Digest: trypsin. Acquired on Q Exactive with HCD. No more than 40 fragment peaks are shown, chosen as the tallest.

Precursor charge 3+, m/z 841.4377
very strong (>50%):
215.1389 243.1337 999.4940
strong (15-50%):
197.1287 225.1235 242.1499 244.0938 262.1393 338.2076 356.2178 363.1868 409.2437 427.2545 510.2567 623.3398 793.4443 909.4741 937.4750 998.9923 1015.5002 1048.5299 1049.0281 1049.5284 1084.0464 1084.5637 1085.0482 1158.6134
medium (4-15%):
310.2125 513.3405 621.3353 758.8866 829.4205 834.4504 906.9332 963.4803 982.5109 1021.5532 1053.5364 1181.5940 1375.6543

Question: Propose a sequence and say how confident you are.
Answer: ELLAVALC[Carbamidomethyl]HEIDHLDGILFTDK (confidence 99%)

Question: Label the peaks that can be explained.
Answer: 215.1389 -> a2 | 225.1235 -> b2-18 | 242.1499 -> int AVA | 243.1337 -> b2 | 262.1393 -> y2 | 338.2076 -> b3-18 | 356.2178 -> b3 | 363.1868 -> y3 | 409.2437 -> b4-18 | 427.2545 -> b4 | 510.2567 -> y4 | 623.3398 -> y5 | 793.4443 -> y7 | 906.9332 -> y15(2+) | 963.4803 -> y16(2+) | 998.9923 -> y17(2+) | 999.4940 -> y17(2+) isotope | 1021.5532 -> y9 | 1048.5299 -> y18(2+) | 1049.0281 -> y18(2+) isotope | 1049.5284 -> y18(2+) 2nd isotope | 1084.0464 -> y19(2+) | 1158.6134 -> y10

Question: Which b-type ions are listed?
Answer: b2, b3 and b4.

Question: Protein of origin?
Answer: Peptide deformylase (def, A3DCX4, Acetivibrio thermocellus), residues 122 to 143.